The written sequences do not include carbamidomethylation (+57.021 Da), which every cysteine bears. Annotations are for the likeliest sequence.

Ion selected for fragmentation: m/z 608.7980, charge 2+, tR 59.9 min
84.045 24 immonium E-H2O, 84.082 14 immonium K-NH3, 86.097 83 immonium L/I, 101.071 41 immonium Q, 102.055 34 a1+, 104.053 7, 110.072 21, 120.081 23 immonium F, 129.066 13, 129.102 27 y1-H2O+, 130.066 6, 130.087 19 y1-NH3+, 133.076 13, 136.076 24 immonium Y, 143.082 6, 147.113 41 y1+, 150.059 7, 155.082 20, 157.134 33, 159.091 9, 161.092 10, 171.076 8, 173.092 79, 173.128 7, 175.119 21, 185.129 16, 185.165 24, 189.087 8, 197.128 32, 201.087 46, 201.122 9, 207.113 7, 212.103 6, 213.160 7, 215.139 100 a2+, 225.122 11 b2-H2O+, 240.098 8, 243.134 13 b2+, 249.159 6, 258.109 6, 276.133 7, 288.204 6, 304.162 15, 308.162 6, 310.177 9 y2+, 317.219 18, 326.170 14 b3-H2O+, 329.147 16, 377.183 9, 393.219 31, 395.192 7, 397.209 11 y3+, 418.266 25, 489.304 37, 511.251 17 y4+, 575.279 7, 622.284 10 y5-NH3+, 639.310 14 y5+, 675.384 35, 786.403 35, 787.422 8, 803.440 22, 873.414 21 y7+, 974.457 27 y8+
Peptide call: EITSFQNSYK (secure)
Modified residues: none
Molecular formula: C54H81N13O19
Monoisotopic mass: 1215.5772 Da
Error: +3.5 ppm
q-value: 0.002
From protein: Protein-tyrosine-phosphatase (CELE_Y69A2AR.19, Q95XJ2)
Protein positions: 572-581
Species: Caenorhabditis elegans

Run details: Organisms in this study: Caenorhabditis elegans and Homo sapiens. Proteolytic enzyme: trypsin. For these measurements the instrument was Q Exactive HF and fragmentation was done by HCD.